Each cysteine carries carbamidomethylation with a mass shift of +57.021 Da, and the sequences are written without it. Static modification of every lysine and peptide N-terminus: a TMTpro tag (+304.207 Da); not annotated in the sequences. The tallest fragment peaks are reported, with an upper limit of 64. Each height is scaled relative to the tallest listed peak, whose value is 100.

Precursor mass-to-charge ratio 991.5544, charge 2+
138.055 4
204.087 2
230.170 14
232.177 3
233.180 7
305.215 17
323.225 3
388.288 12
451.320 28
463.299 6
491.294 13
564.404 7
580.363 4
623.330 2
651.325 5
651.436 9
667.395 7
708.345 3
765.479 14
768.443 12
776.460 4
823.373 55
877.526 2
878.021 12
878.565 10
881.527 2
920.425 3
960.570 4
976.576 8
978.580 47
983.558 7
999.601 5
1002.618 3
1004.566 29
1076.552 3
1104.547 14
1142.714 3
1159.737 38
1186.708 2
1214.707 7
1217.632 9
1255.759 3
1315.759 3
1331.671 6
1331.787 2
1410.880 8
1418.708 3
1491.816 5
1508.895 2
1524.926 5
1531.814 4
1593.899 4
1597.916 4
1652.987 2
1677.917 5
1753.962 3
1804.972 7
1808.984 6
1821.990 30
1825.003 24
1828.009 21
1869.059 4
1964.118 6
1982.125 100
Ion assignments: 451.320: y1 | 564.404: y2 | 651.436: y3 | 765.479: y4 | 878.565: y5 | 1159.737: y8 | 1331.787: y10 | 1491.816: y11 | 491.294: b1 | 651.325: b2 | 708.345: b3 | 823.373: b4 | 920.425: b5 | 1104.547: b7 | 1217.632: b8 | 1331.671: b9 | 1418.708: b10 | 1142.714: y8-NH3 | 463.299: a1 | 623.330: a2 | 1076.552: a7 | 305.215: tag ion
Suggested sequence: WCGDPALLNSLK
Estimated probability: 0.99
Runners-up: n/a
Formula: C77[13C]14H146N18[15N]4O24S
Mass error: -0.5 ppm
Intensity explained: 36%
Bonds covered: 10 of 11
Observed mass: 1981.094 Da
Order not fixed by the main ion series: A6-L7

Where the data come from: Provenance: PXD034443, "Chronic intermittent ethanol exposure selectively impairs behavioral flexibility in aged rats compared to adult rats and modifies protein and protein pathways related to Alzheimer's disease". Sample organism: Rattus norvegicus. Sample details: material: hippocampus; time: young adult (8 weeks old at start); tmt mix: ethanol gavage and water gavage rats; fraction: 12. The protease here was trypsin. Data acquired on Q Exactive HF.